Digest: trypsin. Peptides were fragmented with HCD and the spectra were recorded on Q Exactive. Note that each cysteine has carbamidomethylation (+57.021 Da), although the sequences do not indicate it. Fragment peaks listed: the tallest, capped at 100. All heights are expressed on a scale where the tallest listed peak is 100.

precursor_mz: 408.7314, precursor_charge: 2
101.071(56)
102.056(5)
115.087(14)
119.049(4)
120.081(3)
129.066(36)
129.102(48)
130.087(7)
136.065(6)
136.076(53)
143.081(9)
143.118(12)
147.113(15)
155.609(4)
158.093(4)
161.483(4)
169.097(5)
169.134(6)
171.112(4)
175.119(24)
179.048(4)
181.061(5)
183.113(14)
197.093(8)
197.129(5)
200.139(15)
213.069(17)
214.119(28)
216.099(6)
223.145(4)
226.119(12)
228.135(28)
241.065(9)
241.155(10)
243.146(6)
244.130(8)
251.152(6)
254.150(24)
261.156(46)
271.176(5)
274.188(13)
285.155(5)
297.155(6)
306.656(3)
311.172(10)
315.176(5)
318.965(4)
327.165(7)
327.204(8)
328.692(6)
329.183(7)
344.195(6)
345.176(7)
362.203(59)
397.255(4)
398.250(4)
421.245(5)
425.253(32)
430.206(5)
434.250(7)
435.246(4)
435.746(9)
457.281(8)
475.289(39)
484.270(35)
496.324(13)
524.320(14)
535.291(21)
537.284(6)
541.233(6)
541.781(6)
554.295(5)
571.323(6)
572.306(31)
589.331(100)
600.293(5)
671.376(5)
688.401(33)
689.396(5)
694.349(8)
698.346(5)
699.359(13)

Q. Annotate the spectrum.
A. 101.07 -> a2, 129.07 -> b2, 129.10 -> y1-H2O, 130.09 -> y1-NH3, 143.12 -> AV-CO internal, 147.11 -> y1, 171.11 -> AV internal, 200.14 -> a3, 214.12 -> VN internal, 216.10 -> TN internal, 228.14 -> b3, 243.15 -> y2-H2O, 244.13 -> y2-NH3, 261.16 -> y2, 285.16 -> AVN internal, 311.17 -> NLT-H2O internal, 327.20 -> VNL internal, 329.18 -> NLT internal, 344.20 -> y3-H2O, 345.18 -> y3-NH3, 362.20 -> y3, 457.28 -> y4-H2O, 475.29 -> y4, 571.32 -> y5-H2O, 572.31 -> y5-NH3, 589.33 -> y5, 671.38 -> y6-NH3, 688.40 -> y6

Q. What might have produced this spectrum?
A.
1. GAVNLTNK | confident, 99%

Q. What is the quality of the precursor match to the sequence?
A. The calculated m/z comes out at 408.7323, for an error of -2.3 ppm.

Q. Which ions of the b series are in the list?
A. b2 and b3.

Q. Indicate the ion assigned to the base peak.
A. m/z 589.331 is identified as y5, representing the last 5 residues (NLTNK), charge 1+.

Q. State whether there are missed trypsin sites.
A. Missed sites: 0.